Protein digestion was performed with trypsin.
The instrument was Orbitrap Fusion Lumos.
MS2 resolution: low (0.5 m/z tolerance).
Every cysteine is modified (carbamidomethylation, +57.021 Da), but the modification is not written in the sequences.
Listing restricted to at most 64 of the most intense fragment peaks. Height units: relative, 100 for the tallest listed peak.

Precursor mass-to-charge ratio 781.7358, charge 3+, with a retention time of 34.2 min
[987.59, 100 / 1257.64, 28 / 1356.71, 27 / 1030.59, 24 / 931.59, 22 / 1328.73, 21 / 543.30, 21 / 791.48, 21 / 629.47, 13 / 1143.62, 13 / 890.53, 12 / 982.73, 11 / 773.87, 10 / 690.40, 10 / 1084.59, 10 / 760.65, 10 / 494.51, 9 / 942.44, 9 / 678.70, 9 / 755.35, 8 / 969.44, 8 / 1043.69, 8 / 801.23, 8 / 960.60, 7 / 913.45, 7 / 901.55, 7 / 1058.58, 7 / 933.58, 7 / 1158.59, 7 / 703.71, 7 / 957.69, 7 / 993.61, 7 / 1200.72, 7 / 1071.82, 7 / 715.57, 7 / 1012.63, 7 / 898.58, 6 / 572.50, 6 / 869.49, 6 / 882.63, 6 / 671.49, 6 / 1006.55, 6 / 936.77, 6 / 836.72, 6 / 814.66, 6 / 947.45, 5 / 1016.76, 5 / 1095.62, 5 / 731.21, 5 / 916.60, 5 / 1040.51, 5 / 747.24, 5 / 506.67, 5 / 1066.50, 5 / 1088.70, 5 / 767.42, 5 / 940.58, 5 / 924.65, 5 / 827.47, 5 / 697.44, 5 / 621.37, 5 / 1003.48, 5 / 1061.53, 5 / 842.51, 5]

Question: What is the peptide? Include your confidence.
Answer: VTDDGRDATVLNVPVTFPPSSR
Posterior probability: 99%

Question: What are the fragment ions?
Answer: y9++ 494.51 | y5 543.30 | b11++ 572.50 | b12++ 629.47 | b13++ 678.70 | y6 690.40 | y7 791.48 | b16++ 827.47 | y8 890.53 | b9-H2O 913.45 | b9 931.59 | y9 987.59 | b10 1030.59 | b11 1143.62 | y11 1200.72 | b12 1257.64 | b13 1356.71